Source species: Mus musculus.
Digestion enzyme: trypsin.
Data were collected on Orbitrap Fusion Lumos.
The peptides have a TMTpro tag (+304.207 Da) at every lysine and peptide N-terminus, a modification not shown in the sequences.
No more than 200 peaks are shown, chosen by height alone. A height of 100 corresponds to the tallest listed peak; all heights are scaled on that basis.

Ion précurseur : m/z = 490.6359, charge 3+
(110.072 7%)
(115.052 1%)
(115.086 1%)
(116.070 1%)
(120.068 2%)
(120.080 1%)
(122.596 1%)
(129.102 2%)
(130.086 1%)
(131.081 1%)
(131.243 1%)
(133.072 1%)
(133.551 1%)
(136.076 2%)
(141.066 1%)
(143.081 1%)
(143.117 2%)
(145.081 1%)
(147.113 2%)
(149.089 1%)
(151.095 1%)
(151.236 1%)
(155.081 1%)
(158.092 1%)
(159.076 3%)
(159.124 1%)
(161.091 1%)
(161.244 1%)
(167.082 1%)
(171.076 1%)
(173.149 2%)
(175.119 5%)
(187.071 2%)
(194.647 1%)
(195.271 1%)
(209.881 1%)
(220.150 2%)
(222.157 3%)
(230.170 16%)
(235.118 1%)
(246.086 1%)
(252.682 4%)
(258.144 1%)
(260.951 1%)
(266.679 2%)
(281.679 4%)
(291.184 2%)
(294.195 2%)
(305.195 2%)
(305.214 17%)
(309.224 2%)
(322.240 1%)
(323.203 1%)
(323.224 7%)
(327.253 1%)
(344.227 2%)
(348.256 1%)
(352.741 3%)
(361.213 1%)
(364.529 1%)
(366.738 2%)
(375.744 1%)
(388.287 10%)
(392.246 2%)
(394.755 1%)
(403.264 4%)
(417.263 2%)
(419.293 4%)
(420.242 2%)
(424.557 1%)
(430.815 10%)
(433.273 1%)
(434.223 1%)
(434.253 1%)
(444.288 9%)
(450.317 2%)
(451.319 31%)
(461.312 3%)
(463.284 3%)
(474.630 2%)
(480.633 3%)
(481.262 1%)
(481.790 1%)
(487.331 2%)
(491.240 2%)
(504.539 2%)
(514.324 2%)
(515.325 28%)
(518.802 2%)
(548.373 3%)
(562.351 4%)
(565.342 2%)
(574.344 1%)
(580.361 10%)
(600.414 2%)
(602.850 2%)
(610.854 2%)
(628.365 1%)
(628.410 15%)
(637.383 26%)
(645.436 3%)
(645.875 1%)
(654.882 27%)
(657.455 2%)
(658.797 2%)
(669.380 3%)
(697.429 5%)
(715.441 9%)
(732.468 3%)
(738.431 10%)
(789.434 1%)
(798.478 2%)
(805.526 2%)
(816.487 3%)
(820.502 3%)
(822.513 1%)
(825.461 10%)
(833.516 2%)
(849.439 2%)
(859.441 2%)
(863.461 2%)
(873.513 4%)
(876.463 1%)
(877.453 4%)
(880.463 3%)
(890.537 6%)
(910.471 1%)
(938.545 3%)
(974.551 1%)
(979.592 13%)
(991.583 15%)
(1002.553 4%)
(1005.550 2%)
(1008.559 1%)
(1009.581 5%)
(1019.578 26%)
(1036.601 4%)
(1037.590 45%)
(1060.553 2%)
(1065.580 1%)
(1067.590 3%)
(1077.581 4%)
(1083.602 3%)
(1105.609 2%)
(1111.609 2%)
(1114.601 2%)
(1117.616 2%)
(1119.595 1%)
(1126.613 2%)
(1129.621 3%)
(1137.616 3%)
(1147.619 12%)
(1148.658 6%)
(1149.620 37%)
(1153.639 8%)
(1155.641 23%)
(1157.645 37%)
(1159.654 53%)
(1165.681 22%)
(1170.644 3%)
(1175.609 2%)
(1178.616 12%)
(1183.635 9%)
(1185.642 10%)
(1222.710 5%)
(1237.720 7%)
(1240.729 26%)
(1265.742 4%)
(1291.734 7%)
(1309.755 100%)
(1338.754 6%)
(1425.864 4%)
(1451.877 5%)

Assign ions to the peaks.
ion	m/z
y1	451.32
y2	580.36
y3	637.38
y4	738.43
y5	825.46
y6	938.55
y7	1009.58
b1	461.31
b2^2	266.68
b3	645.44
b3^2	323.22
b4	732.47
b4^2	366.74
b5	833.52
b5^2	417.26
b6	890.54
b7	1019.58
y2-H2O	562.35
y2-H2O^2	281.68
b2-NH3	515.33
b3-NH3	628.41
b4-NH3	715.44
b5-NH3	816.49
b6-NH3	873.51
b7-NH3	1002.55
a5	805.53
a7	991.58
whole tag	305.21

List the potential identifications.
RALSTGEK (99%)

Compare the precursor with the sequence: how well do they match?
With a calculated m/z of 490.6359, the error comes to 0.0 ppm.